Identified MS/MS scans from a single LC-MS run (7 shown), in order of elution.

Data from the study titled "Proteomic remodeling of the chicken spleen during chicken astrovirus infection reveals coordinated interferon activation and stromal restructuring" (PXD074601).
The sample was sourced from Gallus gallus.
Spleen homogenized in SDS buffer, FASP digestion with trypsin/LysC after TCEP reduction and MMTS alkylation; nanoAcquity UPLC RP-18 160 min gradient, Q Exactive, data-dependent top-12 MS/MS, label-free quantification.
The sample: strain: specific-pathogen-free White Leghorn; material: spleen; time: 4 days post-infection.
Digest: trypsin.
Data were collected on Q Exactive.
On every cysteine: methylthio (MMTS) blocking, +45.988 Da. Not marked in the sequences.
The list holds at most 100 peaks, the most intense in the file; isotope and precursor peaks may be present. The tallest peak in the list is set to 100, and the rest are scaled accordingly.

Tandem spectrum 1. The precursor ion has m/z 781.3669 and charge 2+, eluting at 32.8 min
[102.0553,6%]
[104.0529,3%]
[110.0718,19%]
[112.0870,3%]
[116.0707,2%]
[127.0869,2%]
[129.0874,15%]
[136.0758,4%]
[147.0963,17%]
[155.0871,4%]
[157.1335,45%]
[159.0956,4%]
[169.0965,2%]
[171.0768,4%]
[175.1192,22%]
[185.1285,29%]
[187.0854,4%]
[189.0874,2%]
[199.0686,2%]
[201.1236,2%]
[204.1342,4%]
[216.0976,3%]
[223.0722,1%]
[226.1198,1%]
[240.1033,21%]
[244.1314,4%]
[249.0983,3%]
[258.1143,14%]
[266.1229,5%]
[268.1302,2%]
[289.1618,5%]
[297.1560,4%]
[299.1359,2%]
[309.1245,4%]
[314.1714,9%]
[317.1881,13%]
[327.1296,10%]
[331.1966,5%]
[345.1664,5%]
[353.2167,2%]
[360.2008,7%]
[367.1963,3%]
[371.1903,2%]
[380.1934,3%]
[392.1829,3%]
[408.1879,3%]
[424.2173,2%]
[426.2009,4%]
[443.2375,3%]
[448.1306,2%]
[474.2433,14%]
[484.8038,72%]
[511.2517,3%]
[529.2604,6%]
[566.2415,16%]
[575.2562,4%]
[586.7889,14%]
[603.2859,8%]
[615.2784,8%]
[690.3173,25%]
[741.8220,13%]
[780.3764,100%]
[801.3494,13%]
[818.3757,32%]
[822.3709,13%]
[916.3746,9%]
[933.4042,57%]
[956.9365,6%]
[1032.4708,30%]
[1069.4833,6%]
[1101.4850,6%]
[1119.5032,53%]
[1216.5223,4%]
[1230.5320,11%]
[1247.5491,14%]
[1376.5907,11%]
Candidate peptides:
1) AIEQSVDQSENANR picked at isotope +1 (high, 99%)
Observed mass: 1560.719 Da (M+1 peak)
Residues whose order the peaks leave open: A1-I2
Matched peaks:
m/z 933.4042: y8+
m/z 1119.5032: y10+
m/z 157.1335: a2+
m/z 818.3757: y7+
m/z 1032.4708: y9+
m/z 185.1285: b2+
m/z 690.3173: y6+
m/z 175.1192: y1+
m/z 474.2433: y4+
m/z 801.3494: y7-NH3+
m/z 1230.5320: y11-NH3+
m/z 916.3746: y8-NH3+
m/z 314.1714: b3+
m/z 615.2784: y11-H2O++
m/z 603.2859: y5+
m/z 360.2008: y3+
m/z 1069.4833: b10-H2O+
m/z 102.0553: imm. E
m/z 1101.4850: y10-H2O+
m/z 529.2604: b5+
m/z 289.1618: y2+
m/z 216.0976: internal-QS
m/z 511.2517: b5-H2O+
m/z 112.0870: imm. R-NH3
m/z 424.2173: b4-H2O+
m/z 371.1903: internal-IEQ

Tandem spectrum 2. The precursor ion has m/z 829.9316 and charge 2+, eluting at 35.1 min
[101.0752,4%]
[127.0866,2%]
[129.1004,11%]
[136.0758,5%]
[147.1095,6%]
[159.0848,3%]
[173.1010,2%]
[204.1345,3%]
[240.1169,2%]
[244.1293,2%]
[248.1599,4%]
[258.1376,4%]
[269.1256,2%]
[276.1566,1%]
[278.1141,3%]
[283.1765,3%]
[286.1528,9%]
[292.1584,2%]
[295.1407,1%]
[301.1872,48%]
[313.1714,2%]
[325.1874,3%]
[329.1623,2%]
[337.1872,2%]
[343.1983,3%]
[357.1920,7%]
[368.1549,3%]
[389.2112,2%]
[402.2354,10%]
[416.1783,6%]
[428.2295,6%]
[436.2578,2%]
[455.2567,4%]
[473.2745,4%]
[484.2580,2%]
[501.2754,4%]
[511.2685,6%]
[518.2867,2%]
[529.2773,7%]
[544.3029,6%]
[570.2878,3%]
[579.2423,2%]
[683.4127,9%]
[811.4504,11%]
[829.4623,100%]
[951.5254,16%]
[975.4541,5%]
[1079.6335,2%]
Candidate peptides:
1) TGQEYKPGNPPAAVTK picked at isotope +1 (fairly high, 90%)
Observed mass: 1657.849 Da (M+1 peak)
Residues whose order the peaks leave open: T1-E4, P7-N9, P10-V14, T15-K16
Matched peaks:
m/z 951.5254: y10+
m/z 683.4127: y7+
m/z 416.1783: b4+
m/z 136.0758: imm. Y
m/z 975.4541: b9+
m/z 248.1599: y2+
m/z 343.1983: internal-AAVT
m/z 283.1765: internal-KPG
m/z 1079.6335: y11+
m/z 579.2423: b5+
m/z 436.2578: internal-PPAAV
m/z 269.1256: b3-H2O+
m/z 337.1872: internal-PPAA

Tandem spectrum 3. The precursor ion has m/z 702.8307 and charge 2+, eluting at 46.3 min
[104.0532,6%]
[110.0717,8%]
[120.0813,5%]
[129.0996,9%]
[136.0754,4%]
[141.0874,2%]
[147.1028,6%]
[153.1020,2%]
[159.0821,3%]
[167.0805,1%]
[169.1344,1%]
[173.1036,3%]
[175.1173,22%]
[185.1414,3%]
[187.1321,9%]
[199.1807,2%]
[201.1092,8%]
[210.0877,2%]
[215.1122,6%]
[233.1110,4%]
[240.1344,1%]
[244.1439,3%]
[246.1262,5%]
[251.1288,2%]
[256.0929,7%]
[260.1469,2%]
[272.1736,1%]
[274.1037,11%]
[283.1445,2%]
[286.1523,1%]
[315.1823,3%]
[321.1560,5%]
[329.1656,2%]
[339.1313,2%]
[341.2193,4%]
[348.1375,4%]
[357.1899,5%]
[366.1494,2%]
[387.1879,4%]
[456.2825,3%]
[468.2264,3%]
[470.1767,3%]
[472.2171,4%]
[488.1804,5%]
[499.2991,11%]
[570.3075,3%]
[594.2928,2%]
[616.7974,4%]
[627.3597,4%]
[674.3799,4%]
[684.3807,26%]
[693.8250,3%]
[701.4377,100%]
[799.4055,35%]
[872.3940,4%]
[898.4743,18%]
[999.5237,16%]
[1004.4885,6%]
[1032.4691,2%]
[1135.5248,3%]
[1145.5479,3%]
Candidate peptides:
1) DGTMTVDGGAPVQR picked at isotope +1 (high, 99%)
Observed mass: 1403.647 Da (M+1 peak)
Residues whose order the peaks leave open: D1-T3, G9-A10, P11-Q13
Matched peaks:
m/z 799.4055: y8+
m/z 684.3807: y7+
m/z 175.1173: y1+
m/z 898.4743: y9+
m/z 999.5237: y10+
m/z 274.1037: b3+
m/z 499.2991: y4+
m/z 256.0929: b3-H2O+
m/z 104.0532: imm. M
m/z 488.1804: b5-H2O+
m/z 627.3597: y6+
m/z 693.8250: prec-NH3++
m/z 286.1523: y2-NH3+

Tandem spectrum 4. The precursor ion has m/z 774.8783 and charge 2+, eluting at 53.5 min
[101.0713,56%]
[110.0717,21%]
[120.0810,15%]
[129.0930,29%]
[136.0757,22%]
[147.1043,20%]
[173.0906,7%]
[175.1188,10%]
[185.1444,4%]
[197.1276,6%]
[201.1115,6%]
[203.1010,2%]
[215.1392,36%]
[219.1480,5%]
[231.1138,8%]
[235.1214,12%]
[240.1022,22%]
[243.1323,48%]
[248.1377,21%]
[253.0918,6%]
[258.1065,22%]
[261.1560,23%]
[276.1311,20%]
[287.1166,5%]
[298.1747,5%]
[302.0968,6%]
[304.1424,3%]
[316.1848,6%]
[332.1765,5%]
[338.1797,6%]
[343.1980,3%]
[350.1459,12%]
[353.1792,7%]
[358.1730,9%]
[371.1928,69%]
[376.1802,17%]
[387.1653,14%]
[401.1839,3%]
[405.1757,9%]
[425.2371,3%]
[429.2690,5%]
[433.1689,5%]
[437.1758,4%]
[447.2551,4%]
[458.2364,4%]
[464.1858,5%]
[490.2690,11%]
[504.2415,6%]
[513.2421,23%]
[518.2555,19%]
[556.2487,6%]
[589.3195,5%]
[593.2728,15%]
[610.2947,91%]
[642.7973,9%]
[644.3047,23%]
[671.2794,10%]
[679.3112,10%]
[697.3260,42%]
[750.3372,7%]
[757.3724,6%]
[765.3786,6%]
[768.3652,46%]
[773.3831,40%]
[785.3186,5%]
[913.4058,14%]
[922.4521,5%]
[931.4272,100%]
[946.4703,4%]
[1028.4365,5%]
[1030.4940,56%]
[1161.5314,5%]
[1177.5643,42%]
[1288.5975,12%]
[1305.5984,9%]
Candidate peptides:
1) IEQFVYASPHDNK picked at isotope +1 (high, 99%)
Observed mass: 1547.742 Da (M+1 peak)
Residues whose order the peaks leave open: I1-E2, N12-K13
Matched peaks:
m/z 931.4272: y8+
m/z 610.2947: y5+
m/z 371.1928: b3+
m/z 101.0713: imm. Q
m/z 1030.4940: y9+
m/z 243.1323: b2+
m/z 768.3652: y7+
m/z 1177.5643: y10+
m/z 697.3260: y6+
m/z 215.1392: a2+
m/z 644.3047: b11++
m/z 513.2421: y4+
m/z 261.1560: y2+
m/z 258.1065: internal-EQ
m/z 136.0757: imm. Y
m/z 110.0717: imm. H
m/z 376.1802: y3+
m/z 593.2728: y5-NH3+
m/z 120.0810: imm. F
m/z 387.1653: internal-EQF-H2O
m/z 235.1214: internal-PH
m/z 350.1459: internal-PHD
m/z 1288.5975: y11-NH3+
m/z 679.3112: y6-H2O+
m/z 358.1730: y3-H2O+
m/z 405.1757: internal-EQF
m/z 353.1792: b3-H2O+
m/z 765.3786: prec-H2O++
m/z 253.0918: internal-HD
m/z 504.2415: internal-EQFV
m/z 464.1858: internal-PHDN
m/z 437.1758: internal-SPHD
m/z 343.1980: a3+

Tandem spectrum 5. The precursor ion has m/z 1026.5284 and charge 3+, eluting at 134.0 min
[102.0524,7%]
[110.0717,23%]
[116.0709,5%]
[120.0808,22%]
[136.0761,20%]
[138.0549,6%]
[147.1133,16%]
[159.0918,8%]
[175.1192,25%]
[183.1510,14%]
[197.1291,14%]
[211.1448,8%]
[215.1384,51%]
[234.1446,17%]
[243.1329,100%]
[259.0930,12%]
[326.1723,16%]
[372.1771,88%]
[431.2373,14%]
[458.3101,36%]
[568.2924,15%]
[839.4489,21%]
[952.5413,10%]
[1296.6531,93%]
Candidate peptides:
1) IEEIPLDQVDIDKENEMLITVAHFHK picked at isotope +1 (fairly high, 90%)
Observed mass: 3076.563 Da (M+1 peak)
Residues whose order the peaks leave open: I1-E2, P5-L18, T20-A22, F24-H25
Matched peaks:
m/z 243.1329: b2+
m/z 1296.6531: y22++
m/z 372.1771: b3+
m/z 215.1384: a2+
m/z 110.0717: imm. H
m/z 120.0808: imm. F
m/z 839.4489: y7+
m/z 147.1133: y1+
m/z 326.1723: internal-PLD
m/z 568.2924: y4+
m/z 431.2373: y3+
m/z 259.0930: internal-EE
m/z 952.5413: y8+
m/z 211.1448: internal-IP

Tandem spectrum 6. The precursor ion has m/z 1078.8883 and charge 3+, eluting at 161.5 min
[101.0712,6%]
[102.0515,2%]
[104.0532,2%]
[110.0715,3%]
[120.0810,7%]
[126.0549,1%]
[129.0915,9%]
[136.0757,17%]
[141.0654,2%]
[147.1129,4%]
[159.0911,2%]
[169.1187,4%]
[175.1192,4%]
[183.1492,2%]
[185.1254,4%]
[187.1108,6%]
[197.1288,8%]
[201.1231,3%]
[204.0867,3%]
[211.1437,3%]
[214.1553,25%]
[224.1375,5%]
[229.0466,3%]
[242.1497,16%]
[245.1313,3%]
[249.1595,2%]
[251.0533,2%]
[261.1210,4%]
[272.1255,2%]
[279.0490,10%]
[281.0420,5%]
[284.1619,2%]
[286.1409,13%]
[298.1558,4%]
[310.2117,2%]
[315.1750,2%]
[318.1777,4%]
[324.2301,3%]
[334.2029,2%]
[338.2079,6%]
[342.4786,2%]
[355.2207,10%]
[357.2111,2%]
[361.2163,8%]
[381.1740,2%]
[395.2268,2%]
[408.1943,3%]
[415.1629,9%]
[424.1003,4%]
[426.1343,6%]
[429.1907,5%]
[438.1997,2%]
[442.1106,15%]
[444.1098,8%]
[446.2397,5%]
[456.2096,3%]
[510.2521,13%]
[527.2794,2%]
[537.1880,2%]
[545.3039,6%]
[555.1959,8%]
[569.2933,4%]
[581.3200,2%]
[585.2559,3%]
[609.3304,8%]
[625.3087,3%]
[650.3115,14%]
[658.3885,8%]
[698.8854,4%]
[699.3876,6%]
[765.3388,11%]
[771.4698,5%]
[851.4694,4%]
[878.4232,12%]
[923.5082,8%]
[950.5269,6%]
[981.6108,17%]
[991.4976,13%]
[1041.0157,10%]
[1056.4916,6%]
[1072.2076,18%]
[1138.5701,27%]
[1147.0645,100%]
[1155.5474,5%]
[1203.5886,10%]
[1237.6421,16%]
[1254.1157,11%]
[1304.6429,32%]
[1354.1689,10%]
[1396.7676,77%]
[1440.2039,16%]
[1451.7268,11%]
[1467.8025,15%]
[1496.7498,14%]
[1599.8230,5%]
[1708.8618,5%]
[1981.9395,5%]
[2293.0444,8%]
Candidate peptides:
1) QLLGDVTTIPDVSGEEKDVVFLIDSSDSVR picked at isotope +1 (high, 99%)
Observed mass: 3233.643 Da (M+1 peak)
Residues whose order the peaks leave open: Q1-L2, G4-D5, P10-D11, S13-E15, E16-K17, D18-V19, S25-D27, S28-V29
Matched peaks:
m/z 1147.0645: y21++
m/z 1304.6429: y24++
m/z 1138.5701: y10+
m/z 214.1553: a2+
m/z 242.1497: b2+
m/z 1440.2039: y27++
m/z 1237.6421: y11+
m/z 1496.7498: y28++
m/z 650.3115: y6+
m/z 510.2521: b5-NH3+
m/z 991.4976: y9+
m/z 878.4232: y8+
m/z 1254.1157: y23++
m/z 1451.7268: y13+
m/z 765.3388: y7+
m/z 1203.5886: y22++
m/z 1354.1689: y25++
m/z 1041.0157: y19++
m/z 609.3304: b6-NH3+
m/z 923.5082: b9-H2O+
m/z 361.2163: y3+
m/z 120.0810: imm. F
m/z 101.0712: a1+
m/z 338.2079: b3-NH3+
m/z 1981.9395: y18+
m/z 224.1375: b2-H2O+
m/z 1708.8618: y15+
m/z 175.1192: y1+
m/z 201.1231: internal-VT
m/z 211.1437: internal-IP
m/z 456.2096: internal-PDVSG
m/z 527.2794: b5+
m/z 183.1492: internal-IP-CO
m/z 395.2268: b4-NH3+

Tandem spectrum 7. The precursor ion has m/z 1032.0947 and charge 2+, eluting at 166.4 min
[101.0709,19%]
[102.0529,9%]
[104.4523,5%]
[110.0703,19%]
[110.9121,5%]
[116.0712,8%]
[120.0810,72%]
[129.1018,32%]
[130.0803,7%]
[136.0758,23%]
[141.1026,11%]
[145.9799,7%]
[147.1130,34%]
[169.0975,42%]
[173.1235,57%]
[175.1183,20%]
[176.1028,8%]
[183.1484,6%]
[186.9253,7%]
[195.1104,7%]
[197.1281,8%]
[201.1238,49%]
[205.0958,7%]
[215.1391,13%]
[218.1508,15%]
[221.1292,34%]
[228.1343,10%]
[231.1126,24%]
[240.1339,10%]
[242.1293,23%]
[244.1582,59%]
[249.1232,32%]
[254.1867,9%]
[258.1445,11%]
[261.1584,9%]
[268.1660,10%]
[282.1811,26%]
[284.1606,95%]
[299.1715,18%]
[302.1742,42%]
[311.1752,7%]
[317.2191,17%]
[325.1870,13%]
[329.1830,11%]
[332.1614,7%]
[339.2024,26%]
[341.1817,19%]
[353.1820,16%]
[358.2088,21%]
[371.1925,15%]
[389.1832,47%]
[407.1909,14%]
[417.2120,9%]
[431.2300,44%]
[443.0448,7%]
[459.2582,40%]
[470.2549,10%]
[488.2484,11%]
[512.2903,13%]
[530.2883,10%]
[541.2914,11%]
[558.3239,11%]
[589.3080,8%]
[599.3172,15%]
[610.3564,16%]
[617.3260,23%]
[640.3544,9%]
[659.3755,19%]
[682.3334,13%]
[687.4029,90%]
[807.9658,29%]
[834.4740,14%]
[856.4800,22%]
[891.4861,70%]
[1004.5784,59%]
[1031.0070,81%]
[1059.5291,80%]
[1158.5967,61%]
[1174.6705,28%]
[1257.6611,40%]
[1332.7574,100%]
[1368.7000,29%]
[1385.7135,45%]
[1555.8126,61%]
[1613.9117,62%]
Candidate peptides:
1) SITFPAIGTGILGFPSSVVAK picked at isotope +1 (fairly high, 90%)
Observed mass: 2062.175 Da (M+1 peak)
Residues whose order the peaks leave open: S1-I2, P5-A6, G8-T9, G10-I11, P15-V18
Matched peaks:
m/z 1332.7574: y14+
m/z 284.1606: b3-H2O+
m/z 687.4029: y7+
m/z 120.0810: imm. F
m/z 891.4861: y9+
m/z 1613.9117: y17+
m/z 1004.5784: y10+
m/z 201.1238: b2+
m/z 389.1832: internal-GFPS
m/z 431.2300: b4-H2O+
m/z 302.1742: b3+
m/z 459.2582: internal-ITFP
m/z 147.1130: y1+
m/z 129.1018: y1-H2O+
m/z 1174.6705: y12+
m/z 282.1811: internal-PAI
m/z 339.2024: internal-PAIG
m/z 617.3260: b6+
m/z 317.2191: y3+
m/z 371.1925: internal-PSSV
m/z 599.3172: b6-H2O+
m/z 218.1508: y2+
m/z 834.4740: y8+
m/z 329.1830: internal-IGTG
m/z 417.2120: internal-TFPA
m/z 332.1614: internal-FPS